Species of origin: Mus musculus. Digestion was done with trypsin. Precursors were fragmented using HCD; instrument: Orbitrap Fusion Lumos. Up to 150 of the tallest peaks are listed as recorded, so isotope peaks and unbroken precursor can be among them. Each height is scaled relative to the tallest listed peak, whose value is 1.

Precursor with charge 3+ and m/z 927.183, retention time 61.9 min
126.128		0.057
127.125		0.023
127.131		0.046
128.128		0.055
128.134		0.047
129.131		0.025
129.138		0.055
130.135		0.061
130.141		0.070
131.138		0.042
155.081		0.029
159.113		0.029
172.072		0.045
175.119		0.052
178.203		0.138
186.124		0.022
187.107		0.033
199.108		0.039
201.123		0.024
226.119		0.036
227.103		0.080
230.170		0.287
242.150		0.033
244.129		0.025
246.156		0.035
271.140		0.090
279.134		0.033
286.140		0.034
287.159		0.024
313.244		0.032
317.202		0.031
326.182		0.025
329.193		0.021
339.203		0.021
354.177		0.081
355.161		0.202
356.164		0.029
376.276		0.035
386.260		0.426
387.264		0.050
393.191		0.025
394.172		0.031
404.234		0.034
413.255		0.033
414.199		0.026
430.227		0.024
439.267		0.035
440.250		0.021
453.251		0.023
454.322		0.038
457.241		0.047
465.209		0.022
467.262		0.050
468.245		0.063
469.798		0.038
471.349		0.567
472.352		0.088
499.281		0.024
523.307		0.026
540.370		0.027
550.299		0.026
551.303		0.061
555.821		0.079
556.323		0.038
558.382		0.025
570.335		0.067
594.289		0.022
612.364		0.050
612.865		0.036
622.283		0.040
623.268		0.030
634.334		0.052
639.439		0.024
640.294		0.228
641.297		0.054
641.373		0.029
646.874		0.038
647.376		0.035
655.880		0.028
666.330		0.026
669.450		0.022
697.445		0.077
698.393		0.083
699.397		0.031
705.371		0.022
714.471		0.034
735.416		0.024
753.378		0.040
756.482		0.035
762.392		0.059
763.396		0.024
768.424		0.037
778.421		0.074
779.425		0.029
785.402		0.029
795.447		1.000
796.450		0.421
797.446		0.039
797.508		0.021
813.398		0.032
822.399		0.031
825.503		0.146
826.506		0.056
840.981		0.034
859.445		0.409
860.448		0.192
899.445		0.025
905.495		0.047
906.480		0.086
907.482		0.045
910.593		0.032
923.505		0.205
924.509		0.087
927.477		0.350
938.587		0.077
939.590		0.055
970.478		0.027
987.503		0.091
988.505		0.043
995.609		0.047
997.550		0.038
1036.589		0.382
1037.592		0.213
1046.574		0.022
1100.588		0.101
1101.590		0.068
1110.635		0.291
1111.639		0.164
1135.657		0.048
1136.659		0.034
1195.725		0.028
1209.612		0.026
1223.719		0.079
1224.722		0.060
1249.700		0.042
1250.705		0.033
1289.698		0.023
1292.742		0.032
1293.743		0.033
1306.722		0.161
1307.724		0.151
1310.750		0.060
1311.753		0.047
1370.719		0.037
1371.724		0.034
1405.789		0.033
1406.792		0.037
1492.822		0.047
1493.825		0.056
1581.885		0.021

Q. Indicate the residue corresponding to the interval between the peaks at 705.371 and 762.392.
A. Gap of 57.021 observed, consistent with residue mass 57.021 for glycine (G).

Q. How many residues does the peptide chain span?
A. The peptide has 25 residues.

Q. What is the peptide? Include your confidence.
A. LK[TMT6plex]PEQLGDISVGNVLQPGAGAIM[Oxidation]AR - near certain

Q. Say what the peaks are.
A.
m/z 126.128: tag reporter
m/z 127.125: tag reporter
m/z 127.131: tag reporter
m/z 128.128: tag reporter
m/z 128.134: tag reporter
m/z 129.131: tag reporter
m/z 129.138: tag reporter
m/z 130.135: tag reporter
m/z 130.141: tag reporter
m/z 131.138: tag reporter
m/z 175.119: y1
m/z 226.119: internal PGA
m/z 230.170: cleaved tag
m/z 242.150: internal GAI
m/z 244.129: internal SVG
m/z 246.156: y2
m/z 271.140: internal VGN
m/z 286.140: internal LGD
m/z 329.193: y3-CH4SO
m/z 339.203: internal LQP
m/z 354.177: internal QPGA
m/z 355.161: internal PEQ
m/z 356.164: internal PEQ 13C
m/z 393.191: y3
m/z 413.255: b5 2+
m/z 414.199: internal QLGD
m/z 430.227: y9 2+
m/z 454.322: b2-NH3
m/z 467.262: internal PGAGAI
m/z 468.245: internal PEQL
m/z 469.798: b6 2+
m/z 471.349: b2
m/z 472.352: b2 13C
m/z 555.821: b8 2+
m/z 556.323: b8 2+ 13C
m/z 570.335: y6-CH4SO
m/z 612.364: b9 2+
m/z 612.865: b9 2+ 13C
m/z 634.334: y6
m/z 640.294: internal PEQLGD
m/z 641.297: internal PEQLGD 13C
m/z 641.373: y7-CH4SO
m/z 646.874: b10-H2O 2+
m/z 647.376: b10-H2O 2+ 13C
m/z 655.880: b10 2+
m/z 669.450: a4
m/z 697.445: b4
m/z 698.393: y8-CH4SO
m/z 699.397: y8-CH4SO 13C
m/z 705.371: y7
m/z 762.392: y8
m/z 763.396: y8 13C
m/z 795.447: y9-CH4SO
m/z 796.450: y9-CH4SO 13C
m/z 797.446: y9-CH4SO 13C2
m/z 797.508: a5
m/z 825.503: b5
m/z 826.506: b5 13C
m/z 859.445: y9
m/z 860.448: y9 13C
m/z 910.593: a6
m/z 923.505: y10-CH4SO
m/z 924.509: y10-CH4SO 13C
m/z 938.587: b6
m/z 939.590: b6 13C
m/z 970.478: y10-NH3
m/z 987.503: y10
m/z 988.505: y10 13C
m/z 995.609: b7
m/z 1036.589: y11-CH4SO
m/z 1037.592: y11-CH4SO 13C
m/z 1100.588: y11
m/z 1101.590: y11 13C
m/z 1110.635: b8
m/z 1111.639: b8 13C
m/z 1135.657: y12-CH4SO
m/z 1136.659: y12-CH4SO 13C
m/z 1195.725: a9
m/z 1223.719: b9
m/z 1224.722: b9 13C
m/z 1249.700: y13-CH4SO
m/z 1250.705: y13-CH4SO 13C
m/z 1292.742: b10-H2O
m/z 1293.743: b10-H2O 13C
m/z 1306.722: y14-CH4SO
m/z 1307.724: y14-CH4SO 13C
m/z 1310.750: b10
m/z 1311.753: b10 13C
m/z 1370.719: y14
m/z 1371.724: y14 13C
m/z 1405.789: y15-CH4SO
m/z 1406.792: y15-CH4SO 13C
m/z 1492.822: y16-CH4SO
m/z 1493.825: y16-CH4SO 13C

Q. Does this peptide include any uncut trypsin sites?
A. No missed cleavages.

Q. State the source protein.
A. 3-ketoacyl-CoA thiolase B, peroxisomal (Acaa1b, Q8VCH0), residues 78 to 102.

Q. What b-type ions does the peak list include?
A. b2, b4, b5, b6, b7, b8, b9 and b10.